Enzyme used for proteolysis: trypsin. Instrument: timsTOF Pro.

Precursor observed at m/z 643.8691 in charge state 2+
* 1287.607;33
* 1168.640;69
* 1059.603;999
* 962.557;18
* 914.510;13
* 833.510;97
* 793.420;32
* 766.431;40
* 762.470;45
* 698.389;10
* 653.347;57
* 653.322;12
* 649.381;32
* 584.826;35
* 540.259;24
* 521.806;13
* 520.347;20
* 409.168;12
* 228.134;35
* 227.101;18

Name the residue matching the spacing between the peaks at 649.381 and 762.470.
Peak-to-peak difference 113.089; matches leucine or isoleucine (L/I), residue mass 113.084.

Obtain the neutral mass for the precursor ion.
The value is 1285.724 Da, the product of (m/z − 1.00728) and 2.

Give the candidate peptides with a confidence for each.
VQPEALELLFK
Posterior probability: 99%
Alternatives: none close

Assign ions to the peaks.
- y9, 1059.603
- y7, 833.510
- int PEALEL, 653.347
- y6, 762.470
- b2, 228.134
- y5, 649.381
- y4, 520.347
- y8, 962.557
- int PE, 227.101